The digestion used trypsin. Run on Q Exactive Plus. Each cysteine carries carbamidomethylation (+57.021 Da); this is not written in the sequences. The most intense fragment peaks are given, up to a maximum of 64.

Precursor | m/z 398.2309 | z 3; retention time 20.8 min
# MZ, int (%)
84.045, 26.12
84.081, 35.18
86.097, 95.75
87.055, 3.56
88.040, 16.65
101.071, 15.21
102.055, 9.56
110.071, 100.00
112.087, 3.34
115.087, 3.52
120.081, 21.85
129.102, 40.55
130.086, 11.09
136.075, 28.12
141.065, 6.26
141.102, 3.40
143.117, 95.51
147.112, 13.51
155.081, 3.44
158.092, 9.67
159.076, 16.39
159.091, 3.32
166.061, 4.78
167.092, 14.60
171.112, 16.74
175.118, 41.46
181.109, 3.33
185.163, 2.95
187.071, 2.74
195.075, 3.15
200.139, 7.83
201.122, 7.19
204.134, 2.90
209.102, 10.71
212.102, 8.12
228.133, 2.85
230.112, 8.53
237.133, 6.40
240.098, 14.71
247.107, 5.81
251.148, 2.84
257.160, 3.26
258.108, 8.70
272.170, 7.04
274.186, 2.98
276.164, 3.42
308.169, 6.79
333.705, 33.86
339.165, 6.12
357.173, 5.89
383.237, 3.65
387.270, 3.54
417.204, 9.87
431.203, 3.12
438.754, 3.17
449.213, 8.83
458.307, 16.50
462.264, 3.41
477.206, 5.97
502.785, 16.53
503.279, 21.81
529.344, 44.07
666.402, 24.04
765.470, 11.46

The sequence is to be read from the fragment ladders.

With a charge of 3+, the precursor at m/z 398.2309 amounts to 1191.671 Da as a neutral molecule.

y series read C-terminus first; origin at water plus a proton (19.018):
y1 175.118: +156.100 = R
y2 274.186: +99.068 = V
y3 387.270: +113.084 = L/I
y4 458.307: +71.037 = A
y5 529.344: +71.037 = A
y6 666.402: +137.058 = H
y7 765.470: +99.068 = V
Beyond the last y ion, up to the whole peptide (MH+): 427.21 = a gap, left open

Reading, N- to C-terminus: [gap 427.21]VHAALVR (unresolved stretches are given as masses). Mass does not tell L from I, so L stands for either.

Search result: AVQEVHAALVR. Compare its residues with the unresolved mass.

- AVQE: calculated 427.207, observed 427.21
Total: 1191.672 Da calculated, 1191.671 Da from the precursor.

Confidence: confident
Explained peaks: y1 175.118; y2 274.186; y3 387.270; y4 458.307; y5 529.344; y6 666.402; y6^2 333.705; y7 765.470; y7^2 383.237; b2 171.112; y1-17 158.092; y2-17 257.160; y8-18^2 438.754; y9-18^2 502.785; y9-17^2 503.279; a2 143.117; internal-HA-28 181.109; internal-VQ-28 200.139; internal-HA 209.102; internal-VQ 228.133; internal-QE-28 230.112; internal-VH 237.133; internal-QE-18 240.098; internal-QE 258.108; internal-VHA 308.169; internal-VQE-18 339.165; internal-VQE 357.173; imm(E-18) 84.045; imm(L/I) 86.097; imm(Q) 101.071; imm(E) 102.055; imm(H) 110.071; imm(R-17) 112.087